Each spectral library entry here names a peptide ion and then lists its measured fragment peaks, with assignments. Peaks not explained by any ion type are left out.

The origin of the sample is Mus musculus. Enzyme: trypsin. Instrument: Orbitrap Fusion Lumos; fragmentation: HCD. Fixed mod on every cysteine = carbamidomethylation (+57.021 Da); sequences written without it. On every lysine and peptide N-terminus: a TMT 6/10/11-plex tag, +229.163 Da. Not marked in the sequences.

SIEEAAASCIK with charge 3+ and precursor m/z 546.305
[133.043,101] imm(C(cam))
[230.170,291] tag ion
[248.070,64] int(SC)
[317.202,57] b1+
[376.276,999] y1+
[402.291,50] a2+
[430.286,104] b2+
[489.360,470] y2+
[559.329,235] b3+
[649.390,388] y3+
[660.377,82] a4+
[688.371,687] b4+
[731.413,77] a5+
[736.422,210] y4+
[759.408,647] b5+
[807.460,76] y5+
[830.445,287] b6+
[901.483,62] b7+
Conf.: 0.99

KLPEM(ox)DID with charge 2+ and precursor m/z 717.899
[230.170,237] tag ion
[463.807,479] b4++
[559.433,91] a1+
[587.428,335] b1+
[594.839,376] b6++
[671.288,64] y6-CH4SO+
[672.517,89] a2+
[685.900,999] p-CH4SO++
[700.512,181] b2+
[926.606,91] b4+
[1124.670,89] b6-CH4SO+
Conf.: 0.98

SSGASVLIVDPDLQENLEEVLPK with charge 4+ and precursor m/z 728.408
[187.107,51] int(SV)
[213.087,128] int(DP)
[230.170,173] tag ion
[237.168,73] y2++
[259.092,44] int(EE)
[326.171,51] int(PDL)
[328.114,71] int(DPD)
[376.275,380] y1+
[454.229,80] int(PDLQ)
[473.328,999] y2+
[532.292,65] b4+
[583.272,51] int(PDLQE)
[586.412,154] y3+
[601.314,150] b5-H2O+
[619.325,280] b5+
[685.480,53] y4+
[690.398,86] a6+
[697.314,40] int(PDLQEN)
[700.382,88] b6-H2O+
[718.393,632] b6+
[814.523,41] y5+
[831.476,493] b7+
[943.562,57] y6+
[944.561,170] b8+
[1158.654,85] b10+
[1159.660,91] b10+ 13C
Conf.: 0.99

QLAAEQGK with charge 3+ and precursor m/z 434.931
[173.092,40] int(AE-CO)
[201.087,53] int(AE)
[217.152,33] y2++
[230.170,284] tag ion
[272.668,24] y3-NH3++
[330.234,145] a1+
[358.229,802] b1+
[376.276,257] y1+
[433.298,867] y2+
[443.318,137] a2+
[471.313,888] b2+
[514.355,111] a3+
[542.350,999] b3+
[544.330,335] y3-NH3+
[561.356,218] y3+
[585.393,71] a4+
[613.387,493] b4+
[672.388,61] y4-H2O+
[690.398,46] y4+
[714.435,58] a5+
[742.430,99] b5+
[761.435,18] y5+
Conf.: 0.99